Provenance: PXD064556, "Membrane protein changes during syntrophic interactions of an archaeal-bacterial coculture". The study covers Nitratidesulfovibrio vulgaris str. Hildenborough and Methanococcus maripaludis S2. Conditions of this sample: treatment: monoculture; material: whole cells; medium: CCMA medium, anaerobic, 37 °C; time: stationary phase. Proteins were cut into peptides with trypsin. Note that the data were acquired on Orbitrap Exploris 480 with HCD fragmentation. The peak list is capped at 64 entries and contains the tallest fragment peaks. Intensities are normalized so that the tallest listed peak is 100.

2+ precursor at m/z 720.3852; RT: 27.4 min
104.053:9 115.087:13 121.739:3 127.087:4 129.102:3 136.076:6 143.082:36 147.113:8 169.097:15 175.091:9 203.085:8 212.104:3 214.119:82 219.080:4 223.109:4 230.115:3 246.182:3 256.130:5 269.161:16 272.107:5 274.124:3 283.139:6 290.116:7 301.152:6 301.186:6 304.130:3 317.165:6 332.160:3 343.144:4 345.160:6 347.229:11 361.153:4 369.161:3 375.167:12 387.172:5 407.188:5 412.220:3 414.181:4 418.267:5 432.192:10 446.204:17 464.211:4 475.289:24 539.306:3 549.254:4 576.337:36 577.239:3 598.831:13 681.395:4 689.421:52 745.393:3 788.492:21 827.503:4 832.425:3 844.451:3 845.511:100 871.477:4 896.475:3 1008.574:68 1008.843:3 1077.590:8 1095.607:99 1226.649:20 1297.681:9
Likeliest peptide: AAAMSYGVLTGATVK
How sure: 99%
Modified residues: none
Molecular formula: C63H106N16O20S
Precursor error: +4.8 ppm
Bonds covered: 13 of 14
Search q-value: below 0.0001
Protein match: Adenylate kinase (adkA, Q6LYG0)
Location: 157-171
Species: Methanococcus maripaludis
Order not shown by the fragments: none
Peak annotations: {"y1": 147.11, "y2": 246.18, "y3": 347.23, "y4": 418.27, "y5": 475.29, "y6": 576.34, "y7": 689.42, "y8": 788.49, "y9": 845.51, "y10": 1008.57, "y11": 1095.61, "y12": 1226.65, "y13": 1297.68, "b2": 143.08, "b3": 214.12, "b4": 345.16, "b5": 432.19, "y1-H2O": 129.10, "y9-H2O": 827.50, "y11-H2O": 1077.59, "y11-H2O 2+": 539.31, "b5-H2O": 414.18, "a2": 115.09, "a4": 317.17, "internal AM-CO": 175.09, "internal AM": 203.09, "internal TGA-H2O": 212.10, "internal MS": 219.08, "internal TGA": 230.12, "internal AMS-H2O": 272.11, "internal AAM": 274.12, "internal AMS": 290.12, "internal AAMS": 361.15, "immonium M": 104.05, "immonium Y": 136.08}